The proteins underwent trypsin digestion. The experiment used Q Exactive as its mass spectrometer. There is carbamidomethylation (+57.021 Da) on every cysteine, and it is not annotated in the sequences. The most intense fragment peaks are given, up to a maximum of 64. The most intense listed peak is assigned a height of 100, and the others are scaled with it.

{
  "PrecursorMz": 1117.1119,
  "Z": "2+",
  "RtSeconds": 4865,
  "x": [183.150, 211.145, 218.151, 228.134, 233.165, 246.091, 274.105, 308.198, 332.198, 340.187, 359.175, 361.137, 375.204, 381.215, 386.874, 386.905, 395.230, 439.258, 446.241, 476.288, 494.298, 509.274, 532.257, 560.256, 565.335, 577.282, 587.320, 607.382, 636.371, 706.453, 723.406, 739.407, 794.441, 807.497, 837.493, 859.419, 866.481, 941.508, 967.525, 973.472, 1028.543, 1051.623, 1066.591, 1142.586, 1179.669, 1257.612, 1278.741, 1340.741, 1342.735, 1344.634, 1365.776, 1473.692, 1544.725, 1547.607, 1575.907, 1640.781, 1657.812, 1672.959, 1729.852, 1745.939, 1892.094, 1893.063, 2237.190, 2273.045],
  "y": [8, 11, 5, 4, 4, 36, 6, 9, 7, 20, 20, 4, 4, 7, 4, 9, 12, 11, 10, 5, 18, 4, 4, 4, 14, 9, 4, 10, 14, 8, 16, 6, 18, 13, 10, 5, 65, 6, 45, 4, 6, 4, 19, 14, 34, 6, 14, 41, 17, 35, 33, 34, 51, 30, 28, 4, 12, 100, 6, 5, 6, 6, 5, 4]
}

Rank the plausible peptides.
ISSADSPPISVIVTPFLQYAK [firm, 99%]

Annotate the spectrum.
218.151: y2; 274.105: int. SAD; 308.198: int. PPI; 361.137: int. SSAD; 381.215: y3; 395.230: int. SPPI; 509.274: y4; 607.382: int. PPISVI; 866.481: y7; 967.525: y8; 1066.591: y9; 1179.669: y10; 1278.741: y11; 1365.776: y12; 1575.907: y14; 1672.959: y15
Probably co-isolated: MNIFALAESDNSFASAASFIK (2+), giving 246.091: b2; 359.175: b3; 494.298: y4; 565.335: y5; 577.282: b5; 636.371: y6; 723.406: y7; 794.441: y8; 941.508: y9; 1028.543: y10; 1142.586: y11; 1257.612: y12; 1344.634: y13; 1473.692: y14; 1544.725: y15; 1657.812: y16